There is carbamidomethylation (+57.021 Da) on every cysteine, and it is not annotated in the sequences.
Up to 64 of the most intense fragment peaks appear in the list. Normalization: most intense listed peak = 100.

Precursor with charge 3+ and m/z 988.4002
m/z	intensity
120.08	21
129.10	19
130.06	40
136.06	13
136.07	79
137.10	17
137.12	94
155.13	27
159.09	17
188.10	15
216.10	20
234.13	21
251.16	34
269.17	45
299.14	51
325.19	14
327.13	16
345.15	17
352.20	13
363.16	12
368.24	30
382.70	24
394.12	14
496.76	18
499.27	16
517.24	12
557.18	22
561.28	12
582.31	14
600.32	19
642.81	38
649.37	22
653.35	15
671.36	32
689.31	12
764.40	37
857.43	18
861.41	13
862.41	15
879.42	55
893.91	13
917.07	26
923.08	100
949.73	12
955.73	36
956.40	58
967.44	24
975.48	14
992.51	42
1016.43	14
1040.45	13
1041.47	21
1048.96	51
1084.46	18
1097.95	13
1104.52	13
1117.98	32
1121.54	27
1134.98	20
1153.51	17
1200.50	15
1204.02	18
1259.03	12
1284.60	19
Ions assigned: 137.12 y1-H2O; 136.07 immonium Y; 879.42 y7; 269.17 y2; 992.51 y8; 642.81 y10(2+); 764.40 y6; 955.73 precursor-H3PO4(3+); 251.16 b2; 671.36 b6; 368.24 y3; 1121.54 y9; 155.13 y1; 382.70 y6(2+); 649.37 y5; 120.08 immonium F; 234.13 b2-NH3; 1041.47 b9-H3PO4; 216.10 internal-NT; 600.32 b5; 1284.60 y10; 857.43 b7; 496.76 y8(2+); 345.15 internal-NTF-H2O; 159.09 immonium W; 499.27 b4; 653.35 b6-H2O; 188.10 internal-NT-CO; 862.41 y7-NH3; 325.19 y5(2+); 975.48 y8-NH3; 582.31 b5-H2O; 352.20 b3; 1104.52 y9-NH3; 861.41 y7-H2O; 363.16 internal-NTF; 561.28 y9(2+)
Match: K[Label:13C(6)15N(2)]NTFTAWS[Phospho]DEES[Phospho]DYEIDDR[Label:13C(6)15N(4)]DVNK[Label:13C(6)15N(2)]
P(correct): 99%
Formula: C100[13C]18H175N23[15N]8O53P2
Monoisotopic mass: 2962.1793 Da
Precursor mass error: -0.2 ppm
Bonds covered: 15 of 22
Neutral mass: 2962.179 Da
Residues the ladder does not order: K1-N2, S8-D13, R19-D20

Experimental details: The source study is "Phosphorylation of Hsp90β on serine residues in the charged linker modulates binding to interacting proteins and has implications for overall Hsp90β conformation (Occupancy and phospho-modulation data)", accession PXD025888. The analysed material came from Homo sapiens. Mass spectrometer: Orbitrap Fusion.